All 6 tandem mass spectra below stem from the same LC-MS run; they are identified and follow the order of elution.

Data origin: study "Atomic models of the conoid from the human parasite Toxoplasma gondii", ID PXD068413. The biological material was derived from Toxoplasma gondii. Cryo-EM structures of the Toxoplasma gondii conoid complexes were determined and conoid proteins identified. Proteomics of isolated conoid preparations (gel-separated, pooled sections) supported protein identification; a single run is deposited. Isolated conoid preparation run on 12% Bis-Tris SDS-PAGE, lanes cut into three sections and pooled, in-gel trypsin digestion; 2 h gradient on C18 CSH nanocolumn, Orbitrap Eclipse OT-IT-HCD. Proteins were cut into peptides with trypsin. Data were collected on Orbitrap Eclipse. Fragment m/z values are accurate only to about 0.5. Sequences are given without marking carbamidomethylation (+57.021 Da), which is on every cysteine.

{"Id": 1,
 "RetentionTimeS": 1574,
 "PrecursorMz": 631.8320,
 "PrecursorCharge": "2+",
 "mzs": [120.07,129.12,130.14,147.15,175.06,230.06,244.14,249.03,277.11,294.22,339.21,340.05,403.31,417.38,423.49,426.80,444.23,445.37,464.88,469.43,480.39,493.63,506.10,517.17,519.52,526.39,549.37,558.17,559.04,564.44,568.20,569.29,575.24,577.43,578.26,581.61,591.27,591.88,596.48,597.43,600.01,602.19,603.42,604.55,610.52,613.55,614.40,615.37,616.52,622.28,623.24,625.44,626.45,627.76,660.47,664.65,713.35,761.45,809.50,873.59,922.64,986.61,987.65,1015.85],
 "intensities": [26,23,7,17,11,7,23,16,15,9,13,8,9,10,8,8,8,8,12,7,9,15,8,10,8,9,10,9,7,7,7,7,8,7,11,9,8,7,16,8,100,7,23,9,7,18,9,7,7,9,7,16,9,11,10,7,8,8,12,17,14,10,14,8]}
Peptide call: FELGRPPAM(+15.99)TK
How sure: 99%
Chemical formula: C56H91N15O16S | Share of listed intensity explained: 16% | Cleavages seen: 4 of 10 | Observed mass: 1261.649 Da | Order taken from the database: F1-E2, G4-R5, P6-T10
Peak annotations: 603.42 is b5; 129.12 is y1-H2O; 147.15 is y1; 873.59 is y8; 277.11 is b2; 660.47 is y6; 986.61 is y9; 604.55 is b5 isotope

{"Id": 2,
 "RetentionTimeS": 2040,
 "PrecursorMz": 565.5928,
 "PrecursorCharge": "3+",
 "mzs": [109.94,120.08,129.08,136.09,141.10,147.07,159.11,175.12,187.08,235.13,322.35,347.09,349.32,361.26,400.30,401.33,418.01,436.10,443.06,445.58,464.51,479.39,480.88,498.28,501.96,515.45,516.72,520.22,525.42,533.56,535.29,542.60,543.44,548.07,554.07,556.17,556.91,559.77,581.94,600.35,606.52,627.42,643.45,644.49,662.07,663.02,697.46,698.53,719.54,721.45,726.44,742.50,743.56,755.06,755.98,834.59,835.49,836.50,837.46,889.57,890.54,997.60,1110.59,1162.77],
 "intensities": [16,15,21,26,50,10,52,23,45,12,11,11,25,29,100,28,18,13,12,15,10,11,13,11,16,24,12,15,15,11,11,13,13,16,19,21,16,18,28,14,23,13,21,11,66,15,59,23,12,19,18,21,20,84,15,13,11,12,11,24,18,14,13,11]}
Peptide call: GEGECCLFVKDPQR
How sure: 99%
Chemical formula: C70H111N21O24S2 | Share of listed intensity explained: 46% | Cleavages seen: 11 of 13 | Observed mass: 1693.757 Da | Order taken from the database: G1-E2, P12-Q13
Peak annotations: 400.30 is y3; 755.06 is y12^2; 662.07 is y10^2; 159.11 is a2; 187.08 is b2; 401.33 is y3 isotope; 581.94 is y9^2 or b10-H2O^2; 889.57 is y7; 515.45 is y4; 175.12 is y1; 742.50 is y6; 643.45 is y5; 726.44 is y11^2; 559.77 is parent-H2O^3; 501.96 is y8^2; 120.08 is imm. F; 445.58 is y7^2; 498.28 is y4-NH3; 322.35 is y5^2; 644.49 is y5 isotope; 1162.77 is y9

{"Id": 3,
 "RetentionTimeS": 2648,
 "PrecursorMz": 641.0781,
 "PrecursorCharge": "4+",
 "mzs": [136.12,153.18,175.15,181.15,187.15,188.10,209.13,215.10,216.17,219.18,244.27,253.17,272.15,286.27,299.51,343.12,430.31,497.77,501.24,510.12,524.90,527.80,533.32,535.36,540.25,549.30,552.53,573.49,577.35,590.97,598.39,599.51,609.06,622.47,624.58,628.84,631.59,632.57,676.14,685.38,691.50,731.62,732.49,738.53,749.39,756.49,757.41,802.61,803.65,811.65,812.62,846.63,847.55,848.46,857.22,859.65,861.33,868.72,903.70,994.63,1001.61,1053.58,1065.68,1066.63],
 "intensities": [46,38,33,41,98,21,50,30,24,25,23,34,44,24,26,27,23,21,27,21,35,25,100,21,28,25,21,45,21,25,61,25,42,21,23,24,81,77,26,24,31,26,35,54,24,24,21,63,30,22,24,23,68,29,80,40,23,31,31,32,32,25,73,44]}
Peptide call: SQTPERPQHLSCLSLAASPASAPR
How sure: 99%
Chemical formula: C107H177N35O36S | Share of listed intensity explained: 19% | Cleavages seen: 11 of 23 | Observed mass: 2560.283 Da | Order taken from the database: S1-T3, P4-S11, C12-S14, L15-A16
Peak annotations: 631.59 is b11^2; 598.39 is y6; 272.15 is y2; 175.15 is y1; 903.70 is b16^2; 343.12 is y3; 501.24 is y5; 599.51 is y6 isotope; 756.49 is y8; 685.38 is y7; 749.39 is y21^3; 430.31 is y4; 811.65 is b14^2

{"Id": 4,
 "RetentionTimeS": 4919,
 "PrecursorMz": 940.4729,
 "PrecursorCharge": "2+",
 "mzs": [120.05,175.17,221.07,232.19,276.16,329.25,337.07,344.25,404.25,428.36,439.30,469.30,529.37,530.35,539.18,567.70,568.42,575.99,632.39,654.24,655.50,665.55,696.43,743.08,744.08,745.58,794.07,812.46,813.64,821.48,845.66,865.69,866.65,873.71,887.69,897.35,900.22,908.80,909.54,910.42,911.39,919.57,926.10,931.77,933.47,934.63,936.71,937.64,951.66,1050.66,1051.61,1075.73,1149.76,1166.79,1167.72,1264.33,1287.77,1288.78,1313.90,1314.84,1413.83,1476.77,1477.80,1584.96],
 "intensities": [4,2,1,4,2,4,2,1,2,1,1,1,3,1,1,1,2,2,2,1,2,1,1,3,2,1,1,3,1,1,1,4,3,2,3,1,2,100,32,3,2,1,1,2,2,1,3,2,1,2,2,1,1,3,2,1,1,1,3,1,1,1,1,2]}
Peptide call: FQQYFDDAPILNVPGR
How sure: 99%
Chemical formula: C87H126N22O25 | Share of listed intensity explained: 16% | Cleavages seen: 11 of 15 | Observed mass: 1878.931 Da | Order taken from the database: F1-Q2, Q3-Y4, P9-I10, L11-N12
Peak annotations: 865.69 is y8; 232.19 is y2; 329.25 is y3; 812.46 is b6-NH3; 1313.90 is y12; 1166.79 is y11; 936.71 is y9; 276.16 is b2; 655.50 is y6; 1051.61 is y10; 175.17 is y1; 937.64 is y9 isotope; 1167.72 is y11 isotope; 813.64 is b6-NH3 isotope; 1314.84 is y12 isotope; 428.36 is y4

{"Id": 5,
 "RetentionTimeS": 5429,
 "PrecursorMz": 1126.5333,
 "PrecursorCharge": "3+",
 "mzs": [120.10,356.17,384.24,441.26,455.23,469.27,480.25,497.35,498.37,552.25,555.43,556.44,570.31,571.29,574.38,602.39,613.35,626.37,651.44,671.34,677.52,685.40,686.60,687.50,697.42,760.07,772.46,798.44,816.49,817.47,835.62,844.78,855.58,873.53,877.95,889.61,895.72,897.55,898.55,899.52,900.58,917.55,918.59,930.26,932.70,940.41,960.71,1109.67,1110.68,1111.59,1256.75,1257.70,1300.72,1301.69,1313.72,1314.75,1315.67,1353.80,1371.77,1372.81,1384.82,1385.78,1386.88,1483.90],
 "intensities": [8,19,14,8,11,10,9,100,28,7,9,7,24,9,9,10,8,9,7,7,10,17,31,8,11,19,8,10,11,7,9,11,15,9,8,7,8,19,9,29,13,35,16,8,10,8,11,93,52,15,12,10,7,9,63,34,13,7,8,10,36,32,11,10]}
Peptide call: EPM(+15.99)LTDLTPSAQAFSTTSVAGFPDAEAEPPQR
How sure: 90%
Chemical formula: C146H225N37O53S | Share of listed intensity explained: 75% | Cleavages seen: 14 of 31 | Observed mass: 3376.578 Da | Order taken from the database: E1-L7, P9-Q12, S15-S18, P23-D24, A25-E26, P29-R32
Peak annotations: 497.35 is y4; 1109.67 is y10; 1313.72 is y12; 1110.68 is y10 isotope; 1384.82 is y13; 917.55 is b8; 1314.75 is y12 isotope; 1385.78 is y13 isotope; 686.60 is b13^2; 899.52 is b8-H2O; 498.37 is y4 isotope; 570.31 is b5-H2O; 897.55 is y8; 760.07 is b14^2; 356.17 is b3-H2O; 685.40 is b6-H2O; 918.59 is b8 isotope; 900.58 is b8-H2O isotope; 1256.75 is y11; 816.49 is b7; 697.42 is y6; 1483.90 is y14; 1257.70 is y11 isotope; 469.27 is b4-H2O; 798.44 is b7-H2O; 555.43 is y10^2; 898.55 is y8 isotope; 626.37 is y5; 571.29 is b5-H2O isotope; 120.10 is imm. F; 895.72 is b17-H2O^2; 1371.77 is b13; 817.47 is b7 isotope; 1300.72 is b12; 1353.80 is b13-H2O; 889.61 is a8

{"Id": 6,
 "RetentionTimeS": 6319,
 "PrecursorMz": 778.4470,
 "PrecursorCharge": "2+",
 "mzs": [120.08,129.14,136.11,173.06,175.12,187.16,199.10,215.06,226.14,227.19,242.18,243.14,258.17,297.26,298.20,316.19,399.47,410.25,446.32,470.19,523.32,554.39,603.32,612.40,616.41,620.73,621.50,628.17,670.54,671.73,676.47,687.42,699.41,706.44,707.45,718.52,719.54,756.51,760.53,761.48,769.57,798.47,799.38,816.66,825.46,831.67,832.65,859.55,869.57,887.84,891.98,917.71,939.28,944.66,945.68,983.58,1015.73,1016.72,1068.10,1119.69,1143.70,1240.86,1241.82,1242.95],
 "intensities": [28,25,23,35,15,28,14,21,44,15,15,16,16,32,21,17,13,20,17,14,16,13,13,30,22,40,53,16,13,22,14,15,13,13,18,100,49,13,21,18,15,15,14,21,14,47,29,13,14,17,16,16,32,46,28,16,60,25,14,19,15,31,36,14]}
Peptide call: DVTPQALLPLFSVR
How sure: 99%
Chemical formula: C72H118N18O20 | Share of listed intensity explained: 46% | Cleavages seen: 9 of 13 | Observed mass: 1554.879 Da | Order taken from the database: D1-V2, L10-V13
Peak annotations: 718.52 is y6; 1015.73 is y9; 621.50 is y5; 719.54 is y6 isotope; 831.67 is y7; 944.66 is y8; 1240.86 is y11; 612.40 is b6; 832.65 is y7 isotope; 187.16 is a2; 945.68 is y8 isotope; 120.08 is imm. F; 1016.72 is y9 isotope; 671.73 is y12^2; 215.06 is b2; 707.45 is b7-H2O; 316.19 is b3; 523.32 is b5-H2O; 1143.70 is y10; 769.57 is parent-H2O^2; 175.12 is y1